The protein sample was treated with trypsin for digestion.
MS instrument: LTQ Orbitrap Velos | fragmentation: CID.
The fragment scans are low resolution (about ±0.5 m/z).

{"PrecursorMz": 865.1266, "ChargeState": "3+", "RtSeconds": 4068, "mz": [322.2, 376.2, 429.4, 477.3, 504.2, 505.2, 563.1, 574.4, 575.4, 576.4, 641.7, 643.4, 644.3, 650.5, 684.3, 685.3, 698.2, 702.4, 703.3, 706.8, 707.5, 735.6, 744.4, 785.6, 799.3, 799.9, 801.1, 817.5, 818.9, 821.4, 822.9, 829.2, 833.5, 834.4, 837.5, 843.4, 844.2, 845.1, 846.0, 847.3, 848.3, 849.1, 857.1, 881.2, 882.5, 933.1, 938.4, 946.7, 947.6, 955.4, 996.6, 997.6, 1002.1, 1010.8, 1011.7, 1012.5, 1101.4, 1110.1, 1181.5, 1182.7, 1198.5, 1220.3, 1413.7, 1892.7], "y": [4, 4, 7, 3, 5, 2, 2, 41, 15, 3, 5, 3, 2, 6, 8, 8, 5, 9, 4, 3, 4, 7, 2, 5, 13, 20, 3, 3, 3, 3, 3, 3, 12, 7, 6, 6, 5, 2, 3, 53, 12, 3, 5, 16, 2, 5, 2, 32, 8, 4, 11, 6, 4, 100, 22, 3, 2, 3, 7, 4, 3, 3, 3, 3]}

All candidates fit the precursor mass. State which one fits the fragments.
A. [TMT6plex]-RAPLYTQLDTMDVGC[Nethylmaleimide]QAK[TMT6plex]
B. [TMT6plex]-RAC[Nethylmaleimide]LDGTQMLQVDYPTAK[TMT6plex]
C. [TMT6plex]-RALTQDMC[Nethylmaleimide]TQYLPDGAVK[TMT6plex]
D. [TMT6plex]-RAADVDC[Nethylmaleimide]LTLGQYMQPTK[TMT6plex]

D

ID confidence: very strong
Peak annotations: 1010.8 is b15(2+), 574.4 is y3, 946.7 is b14(2+), 881.2 is b13(2+), 575.4 is y3 isotope, 799.3 is b12(2+), 833.5 is y5, 996.6 is y6, 702.4 is y4, 684.3 is y4-18, 735.6 is b11(2+), 834.4 is y5 isotope, 997.6 is y6 isotope, 650.5 is b9(2+), 376.2 is y1, 322.2 is b4(2+), 703.3 is y4 isotope, 477.3 is y2, 706.8 is b10(2+), 1198.5 is b8, 643.4 is b4, 563.1 is y7(2+)